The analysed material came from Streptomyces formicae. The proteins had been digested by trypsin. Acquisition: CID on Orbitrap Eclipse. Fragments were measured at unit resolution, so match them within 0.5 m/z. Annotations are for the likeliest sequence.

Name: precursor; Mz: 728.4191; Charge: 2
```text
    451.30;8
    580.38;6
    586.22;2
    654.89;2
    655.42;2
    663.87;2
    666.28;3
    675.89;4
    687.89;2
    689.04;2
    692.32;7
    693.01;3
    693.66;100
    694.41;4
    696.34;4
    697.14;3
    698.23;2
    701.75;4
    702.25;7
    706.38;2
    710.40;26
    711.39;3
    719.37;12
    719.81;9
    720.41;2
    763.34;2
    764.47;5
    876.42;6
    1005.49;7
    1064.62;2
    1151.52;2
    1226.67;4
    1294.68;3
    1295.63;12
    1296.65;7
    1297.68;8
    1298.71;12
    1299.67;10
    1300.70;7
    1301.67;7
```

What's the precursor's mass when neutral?
1454.824 Da. Working: subtract the proton mass 1.00728 from the m/z, then multiply by 2.

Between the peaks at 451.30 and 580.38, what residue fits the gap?
The interval measures 129.08 and matches glutamate (E), residue mass 129.04.

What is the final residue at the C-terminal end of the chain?
Lysine, written K.

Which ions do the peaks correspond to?
451.30: y1 +K[+304.2071], 580.38: y2 +E, 693.66: y3 +L, 764.47: y4 +A, 1064.62: y7 +GNE, 692.32: b4, 763.34: b5 +A, 876.42: b6 +L, 1005.49: b7 +E, 719.37: parent-18^2

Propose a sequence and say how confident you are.
[+304.2071]-SGNEALEK[+304.2071]
Probability: 99%
Alternative assignments: none

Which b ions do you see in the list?
b4, b5, b6 and b7.

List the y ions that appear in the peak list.
y1, y2, y3, y4 and y7.

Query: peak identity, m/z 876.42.
m/z: 876.42 | Ion: b6 | Description: the first 6 residues (SGNEAL), charge 1+

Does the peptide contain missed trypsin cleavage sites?
The peptide contains none.